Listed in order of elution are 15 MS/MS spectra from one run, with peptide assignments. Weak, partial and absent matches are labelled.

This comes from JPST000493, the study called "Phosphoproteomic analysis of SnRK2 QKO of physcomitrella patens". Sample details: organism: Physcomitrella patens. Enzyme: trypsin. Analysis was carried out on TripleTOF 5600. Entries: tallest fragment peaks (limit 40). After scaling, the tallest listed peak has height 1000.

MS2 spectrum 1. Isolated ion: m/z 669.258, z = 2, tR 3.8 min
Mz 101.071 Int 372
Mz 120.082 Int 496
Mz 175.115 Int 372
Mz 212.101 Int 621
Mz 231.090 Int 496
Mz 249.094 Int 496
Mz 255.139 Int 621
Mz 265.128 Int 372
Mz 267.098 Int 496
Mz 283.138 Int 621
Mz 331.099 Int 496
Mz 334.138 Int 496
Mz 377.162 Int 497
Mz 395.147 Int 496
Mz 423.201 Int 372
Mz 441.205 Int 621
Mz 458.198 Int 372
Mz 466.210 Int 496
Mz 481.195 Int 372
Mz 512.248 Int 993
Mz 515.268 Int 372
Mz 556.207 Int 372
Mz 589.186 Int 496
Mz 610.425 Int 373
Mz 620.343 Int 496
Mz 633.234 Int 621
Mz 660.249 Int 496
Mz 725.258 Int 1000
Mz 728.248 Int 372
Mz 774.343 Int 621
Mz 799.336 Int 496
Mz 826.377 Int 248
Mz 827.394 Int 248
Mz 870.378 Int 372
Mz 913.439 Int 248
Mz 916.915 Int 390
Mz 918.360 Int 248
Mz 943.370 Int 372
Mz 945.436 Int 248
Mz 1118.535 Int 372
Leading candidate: AAS(+79.97)ASAADFAQM(+15.99)T
Estimated confidence: fair
Alternatives: AASAS(+79.97)AADFAQM(+15.99)T [speculative]
These differ only in where the modification sits.
Peak identities (first sequence):
725.258 → b8
512.248 → b7-H3PO4
212.101 → b3-H3PO4
283.138 → b4-H3PO4
774.343 → b9-H3PO4
120.082 → immonium F
249.094 → y2-H2O
267.098 → y2
466.210 → y4
660.249 → p-H2O 2+
799.336 → y7
101.071 → immonium Q
870.378 → y8
943.370 → b10

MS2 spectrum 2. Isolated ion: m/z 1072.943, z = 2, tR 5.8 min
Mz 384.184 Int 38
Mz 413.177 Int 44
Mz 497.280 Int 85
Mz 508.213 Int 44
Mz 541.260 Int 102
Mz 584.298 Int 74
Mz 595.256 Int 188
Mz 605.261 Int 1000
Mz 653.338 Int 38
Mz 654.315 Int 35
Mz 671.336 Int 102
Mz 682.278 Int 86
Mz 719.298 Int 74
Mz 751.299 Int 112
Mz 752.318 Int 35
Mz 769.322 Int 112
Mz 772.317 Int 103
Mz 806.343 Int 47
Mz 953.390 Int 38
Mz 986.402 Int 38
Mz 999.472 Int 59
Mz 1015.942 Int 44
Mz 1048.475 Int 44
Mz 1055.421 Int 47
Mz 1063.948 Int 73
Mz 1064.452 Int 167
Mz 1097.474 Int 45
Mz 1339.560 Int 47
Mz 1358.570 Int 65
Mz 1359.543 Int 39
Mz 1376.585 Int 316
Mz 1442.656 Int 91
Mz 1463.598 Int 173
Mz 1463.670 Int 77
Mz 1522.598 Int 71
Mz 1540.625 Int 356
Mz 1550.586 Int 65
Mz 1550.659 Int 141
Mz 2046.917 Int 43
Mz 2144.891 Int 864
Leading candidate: SLS(+79.97)NLSSPSGSGANSNPPAM(+15.99)SS
Estimated confidence: fair
Alternatives: S(+79.97)LSNLSSPSGSGANSNPPAM(+15.99)SS [speculative]
These differ only in where the modification sits.
Peak identities (first sequence):
605.261 → y6
2144.891 → p
1540.625 → b16
1376.585 → y15
595.256 → b5
1463.598 → y16
1064.452 → p-NH3 2+
1550.659 → y17
769.322 → b7
751.299 → b7-H2O
671.336 → b7-H3PO4
1442.656 → b16-H3PO4
682.278 → b6
497.280 → b5-H3PO4
719.298 → y7
584.298 → b6-H3PO4
1063.948 → p-H2O 2+
1522.598 → b16-H2O
1358.570 → y15-H2O
999.472 → b11-H3PO4
806.343 → y8
1339.560 → b14
1097.474 → b11
413.177 → internal NSNP
508.213 → y5
1359.543 → y15-NH3
384.184 → b4-H3PO4
953.390 → b9

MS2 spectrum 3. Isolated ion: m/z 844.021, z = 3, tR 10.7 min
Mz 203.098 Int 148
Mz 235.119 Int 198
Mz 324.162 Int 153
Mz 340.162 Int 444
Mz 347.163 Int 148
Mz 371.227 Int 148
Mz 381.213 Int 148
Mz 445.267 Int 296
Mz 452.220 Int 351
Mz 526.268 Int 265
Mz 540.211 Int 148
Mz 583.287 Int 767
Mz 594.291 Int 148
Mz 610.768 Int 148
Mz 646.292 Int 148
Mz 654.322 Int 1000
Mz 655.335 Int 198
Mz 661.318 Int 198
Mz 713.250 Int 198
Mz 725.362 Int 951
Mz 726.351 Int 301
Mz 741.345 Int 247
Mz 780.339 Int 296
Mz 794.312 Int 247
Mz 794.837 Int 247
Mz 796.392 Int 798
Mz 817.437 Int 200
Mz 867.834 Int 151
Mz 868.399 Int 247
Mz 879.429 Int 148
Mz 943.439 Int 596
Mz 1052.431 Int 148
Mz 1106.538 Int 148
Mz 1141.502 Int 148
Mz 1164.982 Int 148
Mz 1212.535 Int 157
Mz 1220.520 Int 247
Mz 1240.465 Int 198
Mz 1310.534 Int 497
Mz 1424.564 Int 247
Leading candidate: SKLDSES(+79.97)PDEAANYM(+15.99)AAAGSVHPS
Estimated confidence: tentative
Alternatives: S(+79.97)KLDSESPDEAANYM(+15.99)AAAGSVHPS [speculative]; SKLDS(+79.97)ESPDEAANYM(+15.99)AAAGSVHPS [speculative]
These differ only in where the modification sits.
Peak identities (first sequence):
654.322 → y7
725.362 → y8
796.392 → y9
583.287 → y6
943.439 → y10
1310.534 → b12
340.162 → y3
526.268 → y5
794.312 → b14 2+
794.837 → y16-H2O 2+
1220.520 → y12
1424.564 → b13
235.119 → internal HP
1212.535 → b12-H3PO4
867.834 → b15 2+
610.768 → y12 2+
646.292 → y13 2+
879.429 → y10-CH4SO
1052.431 → y21-H3PO4 2+
1141.502 → b11-H3PO4

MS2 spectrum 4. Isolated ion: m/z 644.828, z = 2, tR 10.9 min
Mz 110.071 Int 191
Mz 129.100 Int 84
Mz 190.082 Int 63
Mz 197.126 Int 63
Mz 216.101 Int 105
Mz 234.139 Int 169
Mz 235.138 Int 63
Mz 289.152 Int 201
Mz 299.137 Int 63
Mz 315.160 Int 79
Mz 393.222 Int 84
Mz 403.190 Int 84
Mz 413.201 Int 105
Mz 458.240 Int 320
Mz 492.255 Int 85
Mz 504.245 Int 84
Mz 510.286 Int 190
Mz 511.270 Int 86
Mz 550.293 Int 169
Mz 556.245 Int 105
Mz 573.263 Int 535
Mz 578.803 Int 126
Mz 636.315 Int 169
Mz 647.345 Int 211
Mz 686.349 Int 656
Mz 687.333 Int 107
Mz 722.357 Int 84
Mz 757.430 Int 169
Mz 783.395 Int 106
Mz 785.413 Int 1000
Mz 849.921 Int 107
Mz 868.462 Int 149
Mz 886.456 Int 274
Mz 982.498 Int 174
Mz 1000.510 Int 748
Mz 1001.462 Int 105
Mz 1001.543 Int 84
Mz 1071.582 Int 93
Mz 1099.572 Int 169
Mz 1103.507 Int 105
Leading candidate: RSVDDLVTNVGGG
Estimated confidence: firm
Explained intensity: 69%; Backbone bonds with an ion: 8 of 12; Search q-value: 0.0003
Peak identities:
785.413 → b7
1000.510 → b9
686.349 → b6
573.263 → b5
458.240 → b4
886.456 → b8
289.152 → y4
982.498 → b9-H2O
550.293 → b10 2+
636.315 → p-NH3 2+
1099.572 → b10
868.462 → b8-H2O
578.803 → b11 2+
216.101 → internal TN
556.245 → b5-NH3
1071.582 → a10
403.190 → y5
504.245 → y6
190.082 → y3

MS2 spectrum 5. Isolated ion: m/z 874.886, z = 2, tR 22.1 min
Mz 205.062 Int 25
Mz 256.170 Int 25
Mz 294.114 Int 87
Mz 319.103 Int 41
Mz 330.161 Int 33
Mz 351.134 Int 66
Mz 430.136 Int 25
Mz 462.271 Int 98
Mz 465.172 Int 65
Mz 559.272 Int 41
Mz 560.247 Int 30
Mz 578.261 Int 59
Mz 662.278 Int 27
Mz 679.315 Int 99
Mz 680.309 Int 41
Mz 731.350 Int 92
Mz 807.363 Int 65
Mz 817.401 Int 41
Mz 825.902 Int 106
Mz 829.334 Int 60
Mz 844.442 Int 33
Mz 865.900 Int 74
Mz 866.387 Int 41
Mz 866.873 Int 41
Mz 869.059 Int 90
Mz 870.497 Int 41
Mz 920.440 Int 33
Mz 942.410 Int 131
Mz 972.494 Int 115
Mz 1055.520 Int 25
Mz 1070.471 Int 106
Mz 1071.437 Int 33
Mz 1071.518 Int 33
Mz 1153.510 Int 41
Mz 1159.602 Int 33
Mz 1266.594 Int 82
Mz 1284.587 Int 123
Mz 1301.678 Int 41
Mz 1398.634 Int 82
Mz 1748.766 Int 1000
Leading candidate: RVYS(+79.97)AGDIQTLNGM(+15.99)Q
Estimated confidence: good
Explained intensity: 76%; Backbone bonds with an ion: 7 of 14
Peak identities:
1748.766 → p
942.410 → b8
1284.587 → b11
972.494 → b9-H3PO4
825.902 → p-H3PO4 2+
1070.471 → b9
679.315 → y6
731.350 → b7-H3PO4
294.114 → y2
1266.594 → b11-H2O
1398.634 → b12
351.134 → y3
465.172 → y4
807.363 → y7
829.334 → b7
578.261 → y5
866.387 → p-NH3 2+
1153.510 → b10-H2O
844.442 → b8-H3PO4
920.440 → y8
662.278 → y6-NH3
430.136 → internal VYS(+79.97)

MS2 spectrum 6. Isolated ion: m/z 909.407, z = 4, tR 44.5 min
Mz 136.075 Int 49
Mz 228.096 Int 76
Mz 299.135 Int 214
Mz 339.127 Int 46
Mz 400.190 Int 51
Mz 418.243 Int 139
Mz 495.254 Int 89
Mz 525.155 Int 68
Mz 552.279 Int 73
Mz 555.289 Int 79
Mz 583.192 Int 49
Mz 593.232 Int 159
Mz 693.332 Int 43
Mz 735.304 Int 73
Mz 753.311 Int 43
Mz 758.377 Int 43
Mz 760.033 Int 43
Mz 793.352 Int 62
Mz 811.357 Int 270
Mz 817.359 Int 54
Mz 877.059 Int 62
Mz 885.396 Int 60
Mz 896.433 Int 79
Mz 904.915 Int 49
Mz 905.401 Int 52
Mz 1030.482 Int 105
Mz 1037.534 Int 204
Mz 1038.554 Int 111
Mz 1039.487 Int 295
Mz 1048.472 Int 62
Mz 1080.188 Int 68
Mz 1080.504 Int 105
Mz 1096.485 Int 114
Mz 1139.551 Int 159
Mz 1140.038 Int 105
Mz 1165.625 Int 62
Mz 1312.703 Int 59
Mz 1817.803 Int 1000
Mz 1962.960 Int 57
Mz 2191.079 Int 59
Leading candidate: TGS(+79.97)APVGPDSSTGYSLNGNYNSDFKPSAGAVAEAHK with an M+1 precursor
Estimated confidence: speculative
Alternatives: TGSAPVGPDSSTGY(+79.97)SLN(+0.98)GNYNSDFKPSAGAVAEAHK [speculative]; T(+79.97)GSAPVGPDSSTGYSLNGNYNSDFKPSAGAVAEAHK with an M+1 precursor [speculative]; TGSAPVGPDSSTGY(+79.97)SLNGN(+0.98)YNSDFKPSAGAVAEAHK [speculative]
Peak identities (first sequence):
299.135 → b4-H3PO4
1037.534 → y11
593.232 → b6
1096.485 → b13-H3PO4
1030.482 → y20-NH3 2+
495.254 → b6-H3PO4
555.289 → y5
896.433 → y17 2+
228.096 → b3-H3PO4
552.279 → b7-H3PO4
1165.625 → y12
1312.703 → y13
1962.960 → y19
136.075 → immonium Y
904.915 → p-NH3 4+

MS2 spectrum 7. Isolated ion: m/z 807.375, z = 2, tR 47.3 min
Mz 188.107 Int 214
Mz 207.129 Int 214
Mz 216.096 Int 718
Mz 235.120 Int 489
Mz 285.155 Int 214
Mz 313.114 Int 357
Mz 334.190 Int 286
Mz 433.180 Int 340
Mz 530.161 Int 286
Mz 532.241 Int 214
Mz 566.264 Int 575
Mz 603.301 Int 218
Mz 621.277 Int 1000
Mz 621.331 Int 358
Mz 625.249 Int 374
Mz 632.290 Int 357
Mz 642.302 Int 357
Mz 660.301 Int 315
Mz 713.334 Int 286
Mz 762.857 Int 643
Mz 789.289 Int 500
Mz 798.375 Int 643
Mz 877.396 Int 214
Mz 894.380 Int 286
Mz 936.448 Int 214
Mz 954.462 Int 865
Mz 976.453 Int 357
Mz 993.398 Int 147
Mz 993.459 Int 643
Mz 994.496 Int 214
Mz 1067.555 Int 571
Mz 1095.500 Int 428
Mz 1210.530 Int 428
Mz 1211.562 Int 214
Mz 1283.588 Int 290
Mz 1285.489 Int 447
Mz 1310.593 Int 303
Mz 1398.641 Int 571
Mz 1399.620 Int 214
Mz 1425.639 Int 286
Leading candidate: NTDSELPHVPGYDVA
Estimated confidence: firm
Explained intensity: 56%; Backbone bonds with an ion: 9 of 14; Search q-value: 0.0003
Peak identities:
621.277 → y6
954.462 → y9
216.096 → b2
798.375 → p-H2O 2+
993.459 → b9
762.857 → b14 2+
1067.555 → y10
1398.641 → y13
235.120 → internal PH
313.114 → b3-H2O
642.302 → y12 2+
976.453 → b9-NH3
1310.593 → b12
1425.639 → b13
530.161 → b5-NH3
894.380 → b8
532.241 → internal PGYDV
936.448 → y9-H2O

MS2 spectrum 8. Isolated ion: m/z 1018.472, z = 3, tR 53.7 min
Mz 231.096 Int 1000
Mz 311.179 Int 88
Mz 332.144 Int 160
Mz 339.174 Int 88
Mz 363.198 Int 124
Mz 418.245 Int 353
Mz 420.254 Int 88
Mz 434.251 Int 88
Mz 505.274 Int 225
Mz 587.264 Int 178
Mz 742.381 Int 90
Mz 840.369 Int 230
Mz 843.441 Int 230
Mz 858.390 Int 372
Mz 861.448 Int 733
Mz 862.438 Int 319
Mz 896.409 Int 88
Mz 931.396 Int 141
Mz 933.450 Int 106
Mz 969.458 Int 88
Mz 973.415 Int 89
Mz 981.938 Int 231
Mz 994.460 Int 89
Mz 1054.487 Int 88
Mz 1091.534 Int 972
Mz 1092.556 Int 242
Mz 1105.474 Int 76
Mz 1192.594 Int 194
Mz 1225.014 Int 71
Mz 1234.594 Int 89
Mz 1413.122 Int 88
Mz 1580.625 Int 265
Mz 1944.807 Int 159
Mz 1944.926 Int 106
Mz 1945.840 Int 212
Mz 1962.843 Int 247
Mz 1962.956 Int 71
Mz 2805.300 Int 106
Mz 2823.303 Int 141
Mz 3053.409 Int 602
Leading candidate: VETGPTSDAPVSASNS(+79.97)PLATPPPAAAPSATPD
Estimated confidence: tentative
Alternatives: VETGPTSDAPVSAS(+79.97)NSPLATPPPAAAPSATPD [speculative]; VETGPTSDAPVS(+79.97)ASNSPLATPPPAAAPSATPD [speculative]
These differ only in where the modification sits.
Peak identities (first sequence):
231.096 → y2
1091.534 → y12
858.390 → b9
1580.625 → b16
1962.843 → b20
840.369 → b9-H2O
505.274 → internal PPPAAA
1945.840 → b20-NH3
1192.594 → y13
587.264 → y6
332.144 → y3
2823.303 → b30
363.198 → internal PPPA
2805.300 → b30-H2O
1054.487 → b11

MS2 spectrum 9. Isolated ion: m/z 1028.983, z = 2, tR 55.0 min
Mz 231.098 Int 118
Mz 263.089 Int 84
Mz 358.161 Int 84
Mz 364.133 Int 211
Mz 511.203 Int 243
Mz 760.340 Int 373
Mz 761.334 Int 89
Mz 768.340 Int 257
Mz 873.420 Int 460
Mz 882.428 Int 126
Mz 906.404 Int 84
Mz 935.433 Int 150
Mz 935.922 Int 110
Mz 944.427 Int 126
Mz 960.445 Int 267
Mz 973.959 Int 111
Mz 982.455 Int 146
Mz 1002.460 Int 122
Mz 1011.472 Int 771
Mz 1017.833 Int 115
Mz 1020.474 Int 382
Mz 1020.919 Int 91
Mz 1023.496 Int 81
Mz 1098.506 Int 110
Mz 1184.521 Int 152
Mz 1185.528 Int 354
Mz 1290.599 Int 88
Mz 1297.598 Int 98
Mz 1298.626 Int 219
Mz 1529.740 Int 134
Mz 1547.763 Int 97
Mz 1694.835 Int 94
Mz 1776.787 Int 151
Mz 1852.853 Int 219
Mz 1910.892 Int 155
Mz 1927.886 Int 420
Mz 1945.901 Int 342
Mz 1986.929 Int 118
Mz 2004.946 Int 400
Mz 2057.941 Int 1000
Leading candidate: DLESSEVLSSELGSLFTED
Estimated confidence: good
Explained intensity: 30%; Backbone bonds with an ion: 8 of 18; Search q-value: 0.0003
Peak identities:
873.420 → b8
1020.474 → p-NH3 2+
760.340 → b7
960.445 → b9
768.340 → y7
511.203 → y4
364.133 → y3
1184.521 → y11
1297.598 → y12
358.161 → b3
263.089 → y2

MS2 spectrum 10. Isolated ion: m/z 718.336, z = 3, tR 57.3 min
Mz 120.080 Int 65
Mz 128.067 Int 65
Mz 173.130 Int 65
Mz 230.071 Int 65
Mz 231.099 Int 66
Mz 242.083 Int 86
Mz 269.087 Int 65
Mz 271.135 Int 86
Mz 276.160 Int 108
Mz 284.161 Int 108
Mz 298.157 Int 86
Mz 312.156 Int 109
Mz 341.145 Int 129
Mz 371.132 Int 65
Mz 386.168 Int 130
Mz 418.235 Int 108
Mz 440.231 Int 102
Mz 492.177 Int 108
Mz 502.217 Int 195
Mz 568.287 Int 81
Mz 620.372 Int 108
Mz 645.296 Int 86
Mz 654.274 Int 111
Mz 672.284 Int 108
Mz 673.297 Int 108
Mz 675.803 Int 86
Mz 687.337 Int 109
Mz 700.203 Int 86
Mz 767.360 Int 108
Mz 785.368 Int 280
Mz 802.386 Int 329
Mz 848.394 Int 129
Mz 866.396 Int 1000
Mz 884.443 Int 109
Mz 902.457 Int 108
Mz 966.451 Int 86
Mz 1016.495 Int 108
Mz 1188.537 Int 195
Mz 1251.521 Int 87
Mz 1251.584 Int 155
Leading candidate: DGSELSTIVGNDVSEQM(+15.99)VQ(+0.98)K
Estimated confidence: fair
Alternatives: DGSELSTIVGNDVSEQ(+0.98)M(+15.99)VQK [speculative]
These differ only in where the modification sits.
Peak identities (first sequence):
866.396 → y7
785.368 → b8-H2O
1188.537 → b12
502.217 → b5
386.168 → internal VGND
848.394 → y7-H2O
884.443 → b9-H2O
276.160 → y2
492.177 → internal SEQM(+15.99)
672.284 → b7-H2O
902.457 → b9
1016.495 → y9-CH4SO
675.803 → y12 2+

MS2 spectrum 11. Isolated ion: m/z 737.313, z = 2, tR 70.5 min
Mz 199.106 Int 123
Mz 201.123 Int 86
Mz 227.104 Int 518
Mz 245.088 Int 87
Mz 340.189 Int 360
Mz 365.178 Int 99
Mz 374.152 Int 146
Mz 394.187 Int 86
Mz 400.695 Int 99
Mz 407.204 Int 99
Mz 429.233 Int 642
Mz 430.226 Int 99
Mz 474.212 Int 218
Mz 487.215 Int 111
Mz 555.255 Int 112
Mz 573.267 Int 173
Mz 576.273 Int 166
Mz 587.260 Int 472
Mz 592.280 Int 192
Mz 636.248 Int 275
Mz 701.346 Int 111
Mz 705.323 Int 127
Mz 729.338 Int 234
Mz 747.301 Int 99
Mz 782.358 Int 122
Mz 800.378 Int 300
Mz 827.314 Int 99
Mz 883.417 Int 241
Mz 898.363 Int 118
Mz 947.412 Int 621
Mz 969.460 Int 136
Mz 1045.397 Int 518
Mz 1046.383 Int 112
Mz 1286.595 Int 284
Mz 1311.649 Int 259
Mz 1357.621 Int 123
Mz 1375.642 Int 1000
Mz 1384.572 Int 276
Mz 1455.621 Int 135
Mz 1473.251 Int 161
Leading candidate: TVS(+79.97)HGQHAM(+15.99)PELA
Estimated confidence: good
Alternatives: T(+79.97)VSHGQHAM(+15.99)PELA [speculative]
These differ only in where the modification sits.
Explained intensity: 65%; Backbone bonds with an ion: 7 of 12; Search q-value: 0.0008
Peak identities (first sequence):
429.233 → y4
947.412 → b9-H3PO4
227.104 → internal PE
1045.397 → b9
587.260 → b11-H3PO4 2+
340.189 → internal PEL
800.378 → b8-H3PO4
1286.595 → b12-H3PO4
1384.572 → b12
636.248 → b11 2+
729.338 → b7-H3PO4
474.212 → b9-H3PO4 2+
592.280 → b6-H3PO4
576.273 → y5
969.460 → y9
199.106 → internal PE-CO
898.363 → b8
400.695 → b8-H3PO4 2+
365.178 → b7-H3PO4 2+
407.204 → b4-H3PO4
827.314 → b7
201.123 → b2
394.187 → internal GQHA

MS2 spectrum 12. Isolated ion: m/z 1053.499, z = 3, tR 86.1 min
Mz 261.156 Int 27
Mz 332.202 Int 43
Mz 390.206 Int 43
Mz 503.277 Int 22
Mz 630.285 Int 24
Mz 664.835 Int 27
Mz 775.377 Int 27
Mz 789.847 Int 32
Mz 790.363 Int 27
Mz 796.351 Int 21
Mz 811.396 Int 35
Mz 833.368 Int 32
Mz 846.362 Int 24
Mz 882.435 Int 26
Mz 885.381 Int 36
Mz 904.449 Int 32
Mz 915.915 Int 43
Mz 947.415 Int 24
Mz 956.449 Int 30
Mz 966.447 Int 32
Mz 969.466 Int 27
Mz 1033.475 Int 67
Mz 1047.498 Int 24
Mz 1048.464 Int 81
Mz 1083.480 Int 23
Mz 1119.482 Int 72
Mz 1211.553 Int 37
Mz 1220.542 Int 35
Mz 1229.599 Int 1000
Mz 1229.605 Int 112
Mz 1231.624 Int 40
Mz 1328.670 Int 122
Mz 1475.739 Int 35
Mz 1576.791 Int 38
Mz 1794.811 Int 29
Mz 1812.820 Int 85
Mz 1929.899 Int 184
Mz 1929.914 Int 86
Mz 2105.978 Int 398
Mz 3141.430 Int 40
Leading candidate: YAPGPSDGTTTATW(+3.99)TATFVPVEENGTLENK
Estimated confidence: tentative
Peak identities:
1229.599 → y11
1929.899 → b19
1328.670 → y12
1812.820 → b18-H2O
1048.464 → b11
1119.482 → b12
1033.475 → y9
390.206 → y3
1576.791 → y14
1220.542 → b13
1475.739 → y13
904.449 → y8
664.835 → y12 2+
261.156 → y2
1047.498 → p-H2O 3+
947.415 → b10
846.362 → b9
503.277 → y4

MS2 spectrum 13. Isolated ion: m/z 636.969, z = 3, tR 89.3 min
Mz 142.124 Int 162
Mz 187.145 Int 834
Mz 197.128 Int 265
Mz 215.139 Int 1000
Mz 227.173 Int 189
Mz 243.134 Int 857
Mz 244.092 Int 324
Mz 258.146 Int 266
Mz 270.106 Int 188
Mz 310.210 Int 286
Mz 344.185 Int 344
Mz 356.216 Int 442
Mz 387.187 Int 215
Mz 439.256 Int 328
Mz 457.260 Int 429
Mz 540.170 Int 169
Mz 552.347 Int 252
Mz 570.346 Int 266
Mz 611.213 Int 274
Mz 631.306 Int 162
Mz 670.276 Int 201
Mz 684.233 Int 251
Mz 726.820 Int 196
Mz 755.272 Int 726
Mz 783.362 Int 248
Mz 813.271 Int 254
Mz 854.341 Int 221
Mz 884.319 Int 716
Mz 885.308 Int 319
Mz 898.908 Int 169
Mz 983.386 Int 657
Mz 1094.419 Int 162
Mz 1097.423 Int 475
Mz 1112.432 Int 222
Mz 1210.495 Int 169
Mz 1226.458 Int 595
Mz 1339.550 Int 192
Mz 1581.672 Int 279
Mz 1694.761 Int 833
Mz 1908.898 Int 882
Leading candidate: LTIELINEVAC(+305.07)EEK
Estimated confidence: good
Explained intensity: 75%; Backbone bonds with an ion: 9 of 13; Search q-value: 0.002
Peak identities:
215.139 → b2
1908.898 → p
243.134 → internal IE
187.145 → a2
1694.761 → y12
884.319 → y5
983.386 → y6
1226.458 → y8
356.216 → internal IEL
457.260 → b4
439.256 → b4-H2O
244.092 → internal NE
310.210 → b3-H2O
1581.672 → y11
258.146 → y2-H2O
570.346 → b5
197.128 → b2-H2O
813.271 → y4
552.347 → b5-H2O
1112.432 → y7
387.187 → y3-H2O
670.276 → y9 2+
726.820 → y10 2+
1339.550 → y9
227.173 → internal LI
631.306 → p-NH3 3+
1094.419 → y7-H2O

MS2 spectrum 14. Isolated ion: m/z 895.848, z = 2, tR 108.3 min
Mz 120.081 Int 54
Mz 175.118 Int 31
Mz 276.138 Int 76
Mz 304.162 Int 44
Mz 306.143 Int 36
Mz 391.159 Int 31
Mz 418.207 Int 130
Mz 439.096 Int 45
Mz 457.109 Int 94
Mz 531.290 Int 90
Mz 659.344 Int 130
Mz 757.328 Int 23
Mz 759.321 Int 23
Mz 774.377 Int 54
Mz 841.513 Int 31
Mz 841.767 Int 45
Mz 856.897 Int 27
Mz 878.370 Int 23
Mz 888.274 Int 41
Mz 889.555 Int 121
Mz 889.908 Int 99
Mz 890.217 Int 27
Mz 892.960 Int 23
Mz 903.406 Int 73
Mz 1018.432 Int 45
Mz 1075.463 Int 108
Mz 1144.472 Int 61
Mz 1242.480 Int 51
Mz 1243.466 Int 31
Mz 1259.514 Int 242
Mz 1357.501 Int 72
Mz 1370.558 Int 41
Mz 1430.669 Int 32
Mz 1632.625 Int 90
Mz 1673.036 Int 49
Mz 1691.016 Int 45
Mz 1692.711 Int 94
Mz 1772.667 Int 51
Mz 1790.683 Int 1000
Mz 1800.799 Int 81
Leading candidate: SAFQDS(+79.97)GDEDQINER
Estimated confidence: firm
Explained intensity: 69%; Backbone bonds with an ion: 13 of 14; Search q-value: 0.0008
Peak identities:
1790.683 → p
1259.514 → y11-H3PO4
418.207 → y3
659.344 → y5
1075.463 → y9
531.290 → y4
1632.625 → y13
903.406 → y7
1357.501 → y11
1144.472 → y10-H3PO4
120.081 → immonium F
774.377 → y6
1242.480 → y10
1018.432 → y8
304.162 → y2
888.274 → b8
306.143 → b3
175.118 → y1
391.159 → internal FQD

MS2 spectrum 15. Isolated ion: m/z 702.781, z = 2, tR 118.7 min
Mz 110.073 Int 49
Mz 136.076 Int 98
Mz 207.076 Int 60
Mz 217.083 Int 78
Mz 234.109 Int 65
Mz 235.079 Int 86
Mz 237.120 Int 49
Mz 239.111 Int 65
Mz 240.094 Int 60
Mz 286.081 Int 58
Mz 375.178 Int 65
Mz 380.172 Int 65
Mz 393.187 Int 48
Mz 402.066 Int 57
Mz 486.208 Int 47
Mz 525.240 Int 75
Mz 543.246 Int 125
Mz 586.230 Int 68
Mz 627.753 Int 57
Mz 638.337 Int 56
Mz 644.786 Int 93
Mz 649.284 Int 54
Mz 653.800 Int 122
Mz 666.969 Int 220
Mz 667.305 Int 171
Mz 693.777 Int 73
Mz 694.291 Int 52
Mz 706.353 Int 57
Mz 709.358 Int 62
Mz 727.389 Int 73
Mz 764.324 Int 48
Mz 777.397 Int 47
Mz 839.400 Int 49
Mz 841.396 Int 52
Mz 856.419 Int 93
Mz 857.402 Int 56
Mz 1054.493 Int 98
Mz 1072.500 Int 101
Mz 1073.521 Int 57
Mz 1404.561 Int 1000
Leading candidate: M(+15.99)SS(+79.97)FEALHTATN
Estimated confidence: tentative
Alternatives: M(+15.99)S(+79.97)SFEALHTATN [speculative]
These differ only in where the modification sits.
Peak identities (first sequence):
1404.561 → p
543.246 → y5
653.800 → p-H3PO4 2+
1072.500 → y10-H3PO4
856.419 → y8
235.079 → b2
217.083 → y2-NH3
525.240 → y5-H2O
693.777 → p-H2O 2+
586.230 → b10 2+
234.109 → y2
709.358 → y7-H2O
402.066 → b3
627.753 → b11-H2O 2+
638.337 → y6-H2O
839.400 → y8-NH3
110.073 → immonium H
764.324 → b7-H3PO4